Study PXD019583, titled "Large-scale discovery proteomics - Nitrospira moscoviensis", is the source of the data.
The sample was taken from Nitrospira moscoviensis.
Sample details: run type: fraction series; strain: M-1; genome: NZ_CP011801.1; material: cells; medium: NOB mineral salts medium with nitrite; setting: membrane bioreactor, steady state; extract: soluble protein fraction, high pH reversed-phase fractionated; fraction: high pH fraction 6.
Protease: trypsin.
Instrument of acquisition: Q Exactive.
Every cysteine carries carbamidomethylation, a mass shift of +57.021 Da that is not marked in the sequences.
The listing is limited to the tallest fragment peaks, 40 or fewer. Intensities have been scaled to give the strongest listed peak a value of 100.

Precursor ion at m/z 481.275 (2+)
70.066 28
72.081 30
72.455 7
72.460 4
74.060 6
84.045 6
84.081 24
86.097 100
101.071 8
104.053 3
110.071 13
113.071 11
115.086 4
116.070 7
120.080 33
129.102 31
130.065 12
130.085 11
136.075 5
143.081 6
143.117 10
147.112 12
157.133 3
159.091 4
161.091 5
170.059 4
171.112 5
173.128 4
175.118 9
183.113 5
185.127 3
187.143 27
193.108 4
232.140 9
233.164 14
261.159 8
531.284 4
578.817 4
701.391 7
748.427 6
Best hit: FLAVLADGR - 98%
Modified residues: none; Theoretical neutral mass: 960.5393 Da; Explained intensity: 47%; Cleavages seen: 4 of 8; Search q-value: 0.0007; Species: Nitrospira moscoviensis; Observed mass: 960.535 Da; Residues the ladder does not order: F1-L2, A3-V4, L5-D7
Peak assignments:
* 72.081 = imm V
* 86.097 = imm L/I
* 120.080 = imm F
* 143.117 = AV-CO internal
* 157.133 = LA-CO internal
* 171.112 = AV internal
* 175.118 = y1
* 185.127 = LA internal
* 232.140 = y2
* 233.164 = a2
* 261.159 = b2
* 531.284 = y5
* 701.391 = y7